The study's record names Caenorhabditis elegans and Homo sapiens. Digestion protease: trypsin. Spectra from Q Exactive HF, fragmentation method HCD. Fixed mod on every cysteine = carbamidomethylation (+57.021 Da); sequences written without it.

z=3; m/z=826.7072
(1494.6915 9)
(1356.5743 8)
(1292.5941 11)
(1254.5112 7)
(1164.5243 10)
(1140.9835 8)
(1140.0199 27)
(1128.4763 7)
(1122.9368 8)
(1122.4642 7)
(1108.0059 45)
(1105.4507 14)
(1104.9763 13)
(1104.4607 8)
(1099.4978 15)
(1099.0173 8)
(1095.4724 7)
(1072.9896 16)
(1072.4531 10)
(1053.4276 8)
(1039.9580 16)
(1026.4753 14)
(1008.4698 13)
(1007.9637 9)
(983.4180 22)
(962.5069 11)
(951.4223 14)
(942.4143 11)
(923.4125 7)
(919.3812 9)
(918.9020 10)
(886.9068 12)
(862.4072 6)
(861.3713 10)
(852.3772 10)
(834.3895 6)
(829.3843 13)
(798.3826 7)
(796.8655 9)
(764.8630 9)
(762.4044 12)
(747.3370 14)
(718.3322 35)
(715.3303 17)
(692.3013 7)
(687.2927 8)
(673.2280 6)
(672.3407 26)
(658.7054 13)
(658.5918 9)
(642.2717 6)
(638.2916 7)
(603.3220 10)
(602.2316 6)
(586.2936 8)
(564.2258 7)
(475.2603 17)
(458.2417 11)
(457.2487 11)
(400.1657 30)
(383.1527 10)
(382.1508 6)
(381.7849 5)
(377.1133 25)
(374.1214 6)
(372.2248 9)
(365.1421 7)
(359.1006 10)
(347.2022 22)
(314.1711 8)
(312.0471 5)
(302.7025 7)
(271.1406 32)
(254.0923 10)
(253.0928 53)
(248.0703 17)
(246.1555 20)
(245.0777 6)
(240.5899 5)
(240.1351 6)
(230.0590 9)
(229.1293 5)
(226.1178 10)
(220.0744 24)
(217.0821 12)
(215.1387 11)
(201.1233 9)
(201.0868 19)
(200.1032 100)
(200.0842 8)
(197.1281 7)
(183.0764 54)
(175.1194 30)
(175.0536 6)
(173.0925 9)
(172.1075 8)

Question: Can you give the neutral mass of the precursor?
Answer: Computed: 2477.100 Da. Method: (m/z − 1.00728) × 3.

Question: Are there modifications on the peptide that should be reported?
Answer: Yes, this peptide has oxidation on M15.

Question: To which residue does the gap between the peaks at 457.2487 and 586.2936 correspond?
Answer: The spacing of 129.0449 matches glutamate (E), whose residue mass is 129.0426.

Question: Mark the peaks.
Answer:
172.1075 → a2
183.0764 → b2-17
200.1032 → b2
229.1293 → y3^2+
271.1406 → b3
314.1711 → internal-AEI
374.1214 → internal-EDE
383.1527 → b4-17
457.2487 → y3
586.2936 → y4
715.3303 → y11-64^2+
747.3370 → y11^2+
796.8655 → y12^2+
852.3772 → y13-18^2+
886.9068 → y14-64^2+
918.9020 → y14^2+
951.4223 → y15-64^2+
983.4180 → y15^2+
1007.9637 → y16-64^2+
1008.4698 → y7-18
1026.4753 → y7
1039.9580 → y16^2+
1095.4724 → y17-18^2+
1108.0059 → y18-64^2+
1140.0199 → y18^2+
1356.5743 → y10

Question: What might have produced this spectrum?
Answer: AQAEIEDEVHQSDHM[Oxidation]REFYK - very strong, 99%

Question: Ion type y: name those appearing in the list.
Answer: y3, y4, y7, y10, y11, y12, y14, y15, y16 and y18.

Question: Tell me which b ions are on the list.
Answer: b2 and b3.